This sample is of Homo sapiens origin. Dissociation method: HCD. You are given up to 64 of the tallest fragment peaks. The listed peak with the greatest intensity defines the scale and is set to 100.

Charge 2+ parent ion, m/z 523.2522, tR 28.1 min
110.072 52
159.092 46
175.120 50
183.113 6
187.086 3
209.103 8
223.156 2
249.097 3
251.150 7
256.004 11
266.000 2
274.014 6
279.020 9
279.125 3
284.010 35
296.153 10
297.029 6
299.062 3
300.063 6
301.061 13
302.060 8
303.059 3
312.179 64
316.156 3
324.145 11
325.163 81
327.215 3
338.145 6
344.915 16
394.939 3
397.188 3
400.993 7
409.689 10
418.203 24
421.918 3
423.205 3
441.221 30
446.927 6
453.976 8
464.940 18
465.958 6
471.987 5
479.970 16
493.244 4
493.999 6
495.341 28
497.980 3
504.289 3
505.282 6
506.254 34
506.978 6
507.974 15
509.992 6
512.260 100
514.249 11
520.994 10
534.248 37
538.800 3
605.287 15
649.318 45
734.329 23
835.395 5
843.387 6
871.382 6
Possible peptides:
* [-17.0265]-QVWHAEHR 0.99
Mods: cyclisation to pyroglutamate on the N-terminus; Chemical formula: C47H64N16O12; Theoretical neutral mass: 1044.4890 Da; Mass error: +0.8 ppm; Share of listed intensity explained: 70%; Bond coverage: 6 of 7; Source protein: Ezrin (EZR, P15311); Protein positions: 173-180; Protein's organism: Homo sapiens; Observed mass: 1044.490 Da
Assignments:
110.072 52 immonium H
159.092 46 immonium W
175.120 50 y1
183.113 6 a2
187.086 3 none
209.103 8 internal-HA
223.156 2 none
249.097 3 none
251.150 7 none
256.004 11 none
266.000 2 none
274.014 6 none
279.020 9 none
279.125 3 none
284.010 35 none
296.153 10 internal-WH-CO
297.029 6 none
299.062 3 none
300.063 6 none
301.061 13 none
302.060 8 none
303.059 3 none
312.179 64 y2
316.156 3 y5-H2O(2+)
324.145 11 internal-WH
325.163 81 y5(2+)
327.215 3 none
338.145 6 internal-HAE
344.915 16 none
394.939 3 none
397.188 3 b3
400.993 7 none
409.689 10 y6-NH3(2+)
418.203 24 y6(2+)
421.918 3 none
423.205 3 none
441.221 30 y3
446.927 6 none
453.976 8 none
464.940 18 none
465.958 6 none
471.987 5 none
479.970 16 none
493.244 4 none
493.999 6 none
495.341 28 none
497.980 3 none
504.289 3 none
505.282 6 none
506.254 34 a4
506.978 6 none
507.974 15 none
509.992 6 none
512.260 100 y4
514.249 11 parent-H2O(2+)
520.994 10 none
534.248 37 b4
538.800 3 none
605.287 15 b5
649.318 45 y5
734.329 23 b6
835.395 5 y6
843.387 6 a7
871.382 6 b7